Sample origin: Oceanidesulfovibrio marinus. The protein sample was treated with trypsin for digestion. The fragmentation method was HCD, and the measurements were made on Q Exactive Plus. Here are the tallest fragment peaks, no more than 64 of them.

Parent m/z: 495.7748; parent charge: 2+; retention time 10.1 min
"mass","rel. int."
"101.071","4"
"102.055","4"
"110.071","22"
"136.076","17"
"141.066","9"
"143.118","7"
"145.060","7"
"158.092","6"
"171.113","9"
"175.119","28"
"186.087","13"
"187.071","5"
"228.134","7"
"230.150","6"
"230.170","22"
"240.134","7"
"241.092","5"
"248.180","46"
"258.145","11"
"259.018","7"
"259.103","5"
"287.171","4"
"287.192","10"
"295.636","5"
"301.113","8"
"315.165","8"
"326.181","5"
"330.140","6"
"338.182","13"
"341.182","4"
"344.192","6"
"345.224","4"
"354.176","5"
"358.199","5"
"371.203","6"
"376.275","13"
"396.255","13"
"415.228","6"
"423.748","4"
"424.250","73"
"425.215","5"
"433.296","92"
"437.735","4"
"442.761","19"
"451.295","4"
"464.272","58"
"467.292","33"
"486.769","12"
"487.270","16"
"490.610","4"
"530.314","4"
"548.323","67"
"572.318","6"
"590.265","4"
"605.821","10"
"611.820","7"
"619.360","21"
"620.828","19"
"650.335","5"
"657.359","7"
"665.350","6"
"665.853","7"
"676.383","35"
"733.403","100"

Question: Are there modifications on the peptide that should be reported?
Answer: Yes, the peptide carries a TMT 6/10/11-plex tag on K9.

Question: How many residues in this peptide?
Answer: 9 residues.

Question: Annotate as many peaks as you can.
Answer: y6 = 733.403; y2 = 433.296; y3 = 548.323; y5 = 676.383; cleaved tag = 230.170; y4 = 619.360; y1 = 376.275; int. GGA = 186.087; p-H2O++ = 486.769; b3 = 258.145; int. GI = 171.113; int. GGAD = 301.113; b4 = 315.165; b2 = 145.060; int. GIG = 228.134; b3-H2O = 240.134; int. GI-CO = 143.118; a3 = 230.150; y6-H2O++ = 358.199; int. AD = 187.071; b6-H2O = 425.215; b5-H2O = 354.176; a4 = 287.171; y7++ = 423.748; y3-H2O = 530.314

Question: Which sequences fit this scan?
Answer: SGIGGADGK(tmt)
Confidence: very high
Other candidates: none

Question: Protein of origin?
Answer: Aldehyde dehydrogenase (aldA, A0ABX6NFV9), residues 454 to 462; the same sequence is also encoded elsewhere (other genes: 1).